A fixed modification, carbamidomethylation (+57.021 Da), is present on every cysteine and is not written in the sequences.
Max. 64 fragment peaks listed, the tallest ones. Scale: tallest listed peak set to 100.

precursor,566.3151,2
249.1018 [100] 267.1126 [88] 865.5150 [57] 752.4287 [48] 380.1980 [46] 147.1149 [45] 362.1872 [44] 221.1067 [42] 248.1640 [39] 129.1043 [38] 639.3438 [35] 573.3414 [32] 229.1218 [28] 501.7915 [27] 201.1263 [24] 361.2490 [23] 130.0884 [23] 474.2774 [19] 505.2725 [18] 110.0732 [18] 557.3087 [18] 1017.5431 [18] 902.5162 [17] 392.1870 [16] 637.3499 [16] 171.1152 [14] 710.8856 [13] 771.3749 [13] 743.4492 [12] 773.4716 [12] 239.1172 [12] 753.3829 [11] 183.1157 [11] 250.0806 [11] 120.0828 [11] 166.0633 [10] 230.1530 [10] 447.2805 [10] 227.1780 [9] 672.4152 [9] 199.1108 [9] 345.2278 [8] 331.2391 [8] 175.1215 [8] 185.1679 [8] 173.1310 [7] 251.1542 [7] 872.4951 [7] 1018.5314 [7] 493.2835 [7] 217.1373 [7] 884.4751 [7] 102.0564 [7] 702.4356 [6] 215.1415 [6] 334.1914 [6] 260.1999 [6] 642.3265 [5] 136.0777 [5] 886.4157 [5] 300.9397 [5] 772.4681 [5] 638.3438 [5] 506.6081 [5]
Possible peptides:
1) EHLIYDITK (very high)
Mods: none
Formula: C52H82N12O16
Calculated monoisotopic mass: 1130.5972 Da
Error: +16.3 ppm
Explained intensity: 68%
Protein's organism: Brochothrix thermosphacta
Observed mass: 1130.616 Da
Labelled peaks: 249.10 b2-H2O | 267.11 b2 | 865.52 y7 | 752.43 y6 | 380.20 b3 | 147.11 y1 | 362.19 b3-H2O | 248.16 y2 | 129.10 y1-H2O | 639.34 y5 | 229.12 int(DI) | 501.79 y8^2 | 201.13 int(DI-CO) | 361.25 y3 | 130.09 y1-NH3 | 505.27 int(LIYD) | 110.07 Imm-H | 557.31 precursor-H2O^2 | 392.19 int(IYD) | 771.37 b6 | 239.12 a2 | 230.15 y2-H2O | 227.18 int(LI) | 251.15 int(HL) | 493.28 b4 | 102.06 a1 | 215.14 int(IT) | 136.08 Imm-Y | 638.34 b5-H2O

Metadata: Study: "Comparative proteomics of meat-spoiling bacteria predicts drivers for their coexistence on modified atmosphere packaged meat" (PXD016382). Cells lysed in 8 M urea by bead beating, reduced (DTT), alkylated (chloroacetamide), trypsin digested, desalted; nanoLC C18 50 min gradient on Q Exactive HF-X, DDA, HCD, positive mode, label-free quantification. Sample details: material: bacterial cells; medium: meat simulation medium; time: exponential growth phase. Proteins were subjected to digestion with trypsin. MS/MS on Q Exactive HF-X, fragmentation by HCD.